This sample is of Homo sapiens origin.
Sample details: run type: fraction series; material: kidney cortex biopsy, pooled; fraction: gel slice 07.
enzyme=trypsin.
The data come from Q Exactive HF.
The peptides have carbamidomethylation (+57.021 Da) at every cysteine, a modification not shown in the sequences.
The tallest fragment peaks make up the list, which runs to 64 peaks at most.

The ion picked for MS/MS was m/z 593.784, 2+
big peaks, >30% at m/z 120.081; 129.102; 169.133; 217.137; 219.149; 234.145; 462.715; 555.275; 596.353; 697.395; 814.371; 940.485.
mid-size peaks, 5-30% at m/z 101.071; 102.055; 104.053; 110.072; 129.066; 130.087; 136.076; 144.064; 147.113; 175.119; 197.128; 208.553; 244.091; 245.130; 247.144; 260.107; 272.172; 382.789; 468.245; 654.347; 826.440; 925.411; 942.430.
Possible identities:
1. LMQCVSSFSK (prob. 99%)
Chemical formula: C50H83N13O16S2; Explained intensity: 50%; Cleavages seen: 7 of 9; Source protein: Exocyst complex component 2 (EXOC2, Q96KP1); Residues: 839-848; Species: Homo sapiens; Observed mass: 1185.553 Da; Residues the ladder does not order: L1-M2, S7-F8
Explained peaks: 101.071 immonium Q; 104.053 immonium M; 120.081 immonium F; 129.102 y1-H2O; 130.087 y1-NH3; 147.113 y1; 217.137 a2; 234.145 y2; 245.130 b2; 260.107 internal MQ; 462.715 y8-H2O^2; 468.245 y4; 555.275 y5; 654.347 y6; 814.371 y7; 925.411 y8-NH3; 942.430 y8